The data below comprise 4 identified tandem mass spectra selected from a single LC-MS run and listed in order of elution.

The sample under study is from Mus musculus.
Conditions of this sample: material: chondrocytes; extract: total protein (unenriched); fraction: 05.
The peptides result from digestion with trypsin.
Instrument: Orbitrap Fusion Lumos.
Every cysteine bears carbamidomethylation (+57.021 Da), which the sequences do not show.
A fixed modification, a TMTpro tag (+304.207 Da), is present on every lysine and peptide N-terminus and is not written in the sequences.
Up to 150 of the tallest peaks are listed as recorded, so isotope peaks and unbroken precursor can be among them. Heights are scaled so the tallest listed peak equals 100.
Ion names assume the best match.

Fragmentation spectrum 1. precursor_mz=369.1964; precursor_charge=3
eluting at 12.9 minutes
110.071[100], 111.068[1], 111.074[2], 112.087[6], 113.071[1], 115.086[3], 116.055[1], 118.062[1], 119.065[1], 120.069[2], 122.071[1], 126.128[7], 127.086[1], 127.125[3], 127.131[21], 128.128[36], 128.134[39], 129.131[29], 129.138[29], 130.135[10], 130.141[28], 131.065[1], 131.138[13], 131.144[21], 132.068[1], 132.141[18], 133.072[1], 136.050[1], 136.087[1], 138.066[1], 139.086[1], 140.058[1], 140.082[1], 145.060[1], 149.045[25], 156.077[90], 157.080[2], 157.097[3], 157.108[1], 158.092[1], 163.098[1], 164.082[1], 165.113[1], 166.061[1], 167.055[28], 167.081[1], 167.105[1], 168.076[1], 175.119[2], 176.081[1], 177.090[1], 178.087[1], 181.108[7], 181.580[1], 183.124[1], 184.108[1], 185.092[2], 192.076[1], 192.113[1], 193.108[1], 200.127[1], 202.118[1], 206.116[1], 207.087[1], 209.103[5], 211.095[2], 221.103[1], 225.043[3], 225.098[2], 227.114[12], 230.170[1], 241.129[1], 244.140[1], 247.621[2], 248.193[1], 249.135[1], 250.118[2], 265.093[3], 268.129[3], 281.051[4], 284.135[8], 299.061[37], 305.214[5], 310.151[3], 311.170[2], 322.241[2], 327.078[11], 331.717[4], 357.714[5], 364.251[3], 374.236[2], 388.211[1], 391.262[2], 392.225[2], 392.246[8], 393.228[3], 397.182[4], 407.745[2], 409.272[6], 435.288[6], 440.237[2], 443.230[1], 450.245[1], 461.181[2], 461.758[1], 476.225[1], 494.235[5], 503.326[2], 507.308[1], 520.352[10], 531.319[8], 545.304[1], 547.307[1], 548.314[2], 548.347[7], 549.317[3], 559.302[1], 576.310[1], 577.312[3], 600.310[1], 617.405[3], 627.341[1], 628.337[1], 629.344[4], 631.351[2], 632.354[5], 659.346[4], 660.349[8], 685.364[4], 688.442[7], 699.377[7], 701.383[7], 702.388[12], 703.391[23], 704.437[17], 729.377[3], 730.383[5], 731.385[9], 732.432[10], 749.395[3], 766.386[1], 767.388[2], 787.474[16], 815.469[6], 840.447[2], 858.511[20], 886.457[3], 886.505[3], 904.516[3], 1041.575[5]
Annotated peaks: 110.071 immonium H, 156.077 y1, 128.134 reporter ion, 128.128 reporter ion, 129.138 reporter ion, 129.131 reporter ion, 130.141 reporter ion, 131.144 reporter ion, 127.131 reporter ion, 132.141 reporter ion, 704.437 a4, 131.138 reporter ion, 227.114 y2, 732.432 b4, 520.352 a2, 130.135 reporter ion, 531.319 b2-NH3, 392.246 b1, 548.347 b2, 126.128 reporter ion, 112.087 immonium R-NH3, 815.469 b5-CH4SO, 494.235 y5-CH4SO, 209.103 y2-H2O, 305.214 cleaved tag, 357.714 b4-H2O^2+, 397.182 y4-CH4SO, 310.151 y3-CH4SO, 127.125 reporter ion, 886.505 b6-CH4SO, 617.405 a3, 364.251 a1, 111.074 immonium H M+1, 157.080 y1 M+1, 440.237 b5^2+, 461.181 y4, 138.066 y1-H2O
Likeliest peptide: SRPSM[Oxidation]AH (confidence 0.99)

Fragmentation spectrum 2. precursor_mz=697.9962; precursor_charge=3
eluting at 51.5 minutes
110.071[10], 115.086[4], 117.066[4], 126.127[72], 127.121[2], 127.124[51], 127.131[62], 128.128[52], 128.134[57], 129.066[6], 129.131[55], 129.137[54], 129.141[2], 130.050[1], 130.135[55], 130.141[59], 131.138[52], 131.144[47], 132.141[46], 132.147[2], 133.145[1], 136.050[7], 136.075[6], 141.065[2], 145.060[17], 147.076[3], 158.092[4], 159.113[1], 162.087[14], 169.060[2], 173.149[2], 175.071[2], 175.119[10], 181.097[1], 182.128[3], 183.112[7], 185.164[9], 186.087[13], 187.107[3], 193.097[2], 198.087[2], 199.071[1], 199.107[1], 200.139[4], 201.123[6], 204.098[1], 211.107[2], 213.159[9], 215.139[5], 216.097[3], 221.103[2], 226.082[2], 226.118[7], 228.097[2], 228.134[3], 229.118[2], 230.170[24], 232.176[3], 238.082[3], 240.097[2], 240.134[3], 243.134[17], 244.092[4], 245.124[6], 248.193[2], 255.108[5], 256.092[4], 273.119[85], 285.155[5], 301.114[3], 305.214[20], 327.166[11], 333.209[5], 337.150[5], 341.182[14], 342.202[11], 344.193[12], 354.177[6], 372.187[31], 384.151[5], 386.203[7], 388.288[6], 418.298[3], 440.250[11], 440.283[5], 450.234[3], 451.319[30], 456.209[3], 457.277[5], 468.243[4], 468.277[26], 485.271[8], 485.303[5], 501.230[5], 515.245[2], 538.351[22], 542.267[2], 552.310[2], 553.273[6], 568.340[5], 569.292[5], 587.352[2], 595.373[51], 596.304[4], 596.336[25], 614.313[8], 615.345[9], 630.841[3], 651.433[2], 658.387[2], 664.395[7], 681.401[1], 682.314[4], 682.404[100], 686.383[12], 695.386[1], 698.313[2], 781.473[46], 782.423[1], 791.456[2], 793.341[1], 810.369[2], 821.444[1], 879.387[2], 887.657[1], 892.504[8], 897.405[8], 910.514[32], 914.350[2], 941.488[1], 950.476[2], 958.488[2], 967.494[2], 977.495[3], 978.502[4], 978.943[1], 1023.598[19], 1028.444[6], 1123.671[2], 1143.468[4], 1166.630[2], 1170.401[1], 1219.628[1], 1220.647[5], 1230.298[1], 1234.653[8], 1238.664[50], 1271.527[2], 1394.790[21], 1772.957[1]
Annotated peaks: 126.127 reporter ion, 127.131 reporter ion, 130.141 reporter ion, 128.134 reporter ion, 129.131 reporter ion, 130.135 reporter ion, 129.137 reporter ion, 131.138 reporter ion, 128.128 reporter ion, 127.124 reporter ion, 131.144 reporter ion, 132.141 reporter ion, 468.277 b1, 596.336 b2, 305.214 cleaved tag, 175.119 y1, 897.405 y8, 1028.444 y9, 553.273 y5, 136.075 immonium Y, 440.283 a1, 568.340 a2, 158.092 y1-NH3, 1143.468 y10, 682.314 y6, 127.121 reporter ion, 132.147 reporter ion, 1271.527 y11, 810.369 y7, 129.141 reporter ion, 879.387 y8-H2O, 793.341 y7-NH3, 821.444 b4, 133.145 reporter ion
Likeliest peptide: YQPQQDMSQEGYGTR (confidence 0.90)

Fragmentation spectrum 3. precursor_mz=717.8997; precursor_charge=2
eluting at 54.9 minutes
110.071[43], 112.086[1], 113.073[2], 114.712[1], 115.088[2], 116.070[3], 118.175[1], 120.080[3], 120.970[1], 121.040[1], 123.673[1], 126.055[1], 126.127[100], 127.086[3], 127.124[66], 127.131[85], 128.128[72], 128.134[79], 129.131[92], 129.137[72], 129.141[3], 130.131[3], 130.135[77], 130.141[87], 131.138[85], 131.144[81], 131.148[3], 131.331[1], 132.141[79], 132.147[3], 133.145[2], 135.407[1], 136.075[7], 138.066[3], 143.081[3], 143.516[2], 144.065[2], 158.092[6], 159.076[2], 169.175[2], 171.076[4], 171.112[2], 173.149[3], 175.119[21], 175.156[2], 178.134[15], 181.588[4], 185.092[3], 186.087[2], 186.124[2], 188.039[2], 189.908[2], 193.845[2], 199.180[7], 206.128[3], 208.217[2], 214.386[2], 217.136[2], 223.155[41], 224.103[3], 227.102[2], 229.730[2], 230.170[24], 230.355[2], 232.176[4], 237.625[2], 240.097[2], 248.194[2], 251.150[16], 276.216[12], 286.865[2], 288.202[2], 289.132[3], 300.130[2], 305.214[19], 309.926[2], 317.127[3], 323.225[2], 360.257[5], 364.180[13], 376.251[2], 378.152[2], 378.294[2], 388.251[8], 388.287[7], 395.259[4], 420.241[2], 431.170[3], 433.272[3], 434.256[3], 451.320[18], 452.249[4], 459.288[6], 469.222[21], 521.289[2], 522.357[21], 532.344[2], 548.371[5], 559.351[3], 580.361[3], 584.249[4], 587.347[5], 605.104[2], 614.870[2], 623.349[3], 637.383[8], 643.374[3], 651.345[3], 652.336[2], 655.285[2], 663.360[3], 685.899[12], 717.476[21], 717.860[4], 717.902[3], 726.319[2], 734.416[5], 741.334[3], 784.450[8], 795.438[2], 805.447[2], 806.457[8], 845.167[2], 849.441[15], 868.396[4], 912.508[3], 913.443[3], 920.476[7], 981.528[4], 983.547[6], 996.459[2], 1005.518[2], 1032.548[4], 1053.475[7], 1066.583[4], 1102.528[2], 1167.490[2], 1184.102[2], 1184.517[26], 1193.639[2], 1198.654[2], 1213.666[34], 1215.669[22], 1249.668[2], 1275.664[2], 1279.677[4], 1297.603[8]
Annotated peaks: 126.127 reporter ion, 129.131 reporter ion, 130.141 reporter ion, 131.138 reporter ion, 127.131 reporter ion, 131.144 reporter ion, 132.141 reporter ion, 128.134 reporter ion, 130.135 reporter ion, 128.128 reporter ion, 129.137 reporter ion, 127.124 reporter ion, 522.357 y2, 305.214 cleaved tag, 451.320 y1, 849.441 b5-CH4SO, 685.899 p-CH4SO^2+, 784.450 y4, 637.383 y3, 920.476 b6-CH4SO, 983.547 y6, 459.288 b2-CH4SO, 587.347 b3-CH4SO, 734.416 b4-CH4SO, 452.249 b1, 912.508 y5, 129.141 reporter ion, 717.902 p^2+, 132.147 reporter ion, 913.443 b5, 651.345 b3, 131.148 reporter ion, 120.080 immonium F, 130.131 reporter ion, 623.349 a3, 133.145 reporter ion
Likeliest peptide: M[Oxidation]AQFDAK (confidence 0.90)

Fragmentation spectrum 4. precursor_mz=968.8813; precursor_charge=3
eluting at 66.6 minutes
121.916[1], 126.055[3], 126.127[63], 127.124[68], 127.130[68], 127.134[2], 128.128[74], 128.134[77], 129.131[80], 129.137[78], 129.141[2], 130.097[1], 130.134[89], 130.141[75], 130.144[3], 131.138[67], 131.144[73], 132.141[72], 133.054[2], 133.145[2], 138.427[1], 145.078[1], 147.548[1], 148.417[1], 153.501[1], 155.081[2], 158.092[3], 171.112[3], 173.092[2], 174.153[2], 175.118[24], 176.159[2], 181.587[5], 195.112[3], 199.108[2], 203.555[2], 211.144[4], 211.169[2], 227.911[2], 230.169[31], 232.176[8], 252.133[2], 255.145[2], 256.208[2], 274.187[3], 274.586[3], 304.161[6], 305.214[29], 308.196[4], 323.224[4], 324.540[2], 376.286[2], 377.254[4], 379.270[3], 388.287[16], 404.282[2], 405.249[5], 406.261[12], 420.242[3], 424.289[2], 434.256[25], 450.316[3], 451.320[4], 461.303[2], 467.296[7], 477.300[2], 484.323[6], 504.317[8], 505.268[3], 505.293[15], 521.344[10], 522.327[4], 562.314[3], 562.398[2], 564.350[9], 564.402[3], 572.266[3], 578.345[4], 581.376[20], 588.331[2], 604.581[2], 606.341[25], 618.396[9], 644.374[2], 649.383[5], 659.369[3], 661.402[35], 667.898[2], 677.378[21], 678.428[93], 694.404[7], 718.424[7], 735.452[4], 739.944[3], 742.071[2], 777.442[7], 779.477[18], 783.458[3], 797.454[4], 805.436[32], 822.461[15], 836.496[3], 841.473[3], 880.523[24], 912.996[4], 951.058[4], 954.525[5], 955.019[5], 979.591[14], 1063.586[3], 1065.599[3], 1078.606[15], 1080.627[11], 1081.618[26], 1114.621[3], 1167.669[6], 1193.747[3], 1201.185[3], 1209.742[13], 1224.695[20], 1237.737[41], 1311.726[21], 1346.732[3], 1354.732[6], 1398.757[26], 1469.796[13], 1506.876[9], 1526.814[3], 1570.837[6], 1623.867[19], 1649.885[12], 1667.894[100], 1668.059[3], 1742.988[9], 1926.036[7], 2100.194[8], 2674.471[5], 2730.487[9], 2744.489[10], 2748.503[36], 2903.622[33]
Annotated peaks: 1667.894 y17, 678.428 y6, 130.134 reporter ion, 129.131 reporter ion, 129.137 reporter ion, 128.134 reporter ion, 130.141 reporter ion, 128.128 reporter ion, 131.144 reporter ion, 132.141 reporter ion, 127.124 reporter ion, 127.130 reporter ion, 131.138 reporter ion, 126.127 reporter ion, 1237.737 b6, 661.402 y6-NH3, 805.436 b5, 305.214 cleaved tag, 1398.757 y14, 606.341 b3, 434.256 b1, 880.523 y8, 175.118 y1, 1311.726 y13, 677.378 b4, 581.376 y5, 1224.695 y12, 779.477 y7, 505.293 b2, 979.591 y9, 1469.796 y15, 1209.742 a6, 1649.885 y17-H2O, 406.261 a1, 564.350 y5-NH3, 1506.876 b9, 2100.194 y18, 504.317 int(PPPLV), 467.296 y4-NH3, 1926.036 b14, 718.424 b8^2+, 777.442 a5, 1167.669 y11, 484.323 y4, 1570.837 y16, 405.249 int(PPPL), 954.525 b14-H2O^2+, 649.383 a4, 955.019 b14-H2O^2+ M+1, 912.996 b13^2+, 308.196 int(PPL), 211.144 int(PL), 578.345 a3, 797.454 b10^2+, 274.187 y2, 1063.586 b16^2+, 659.369 b4-H2O, 130.144 reporter ion, 171.112 int(PT-CO), 195.112 int(PP), 1114.621 y19^2+, 158.092 y1-NH3, 477.300 a2, 588.331 b3-H2O, 173.092 int(AT), 129.141 reporter ion, 667.898 b7^2+, 199.108 int(PT), 155.081 int(AT-H2O), 127.134 reporter ion, 133.145 reporter ion
Likeliest peptide: EATAQKPTASSGSTVTTPPPLVR (confidence 0.99)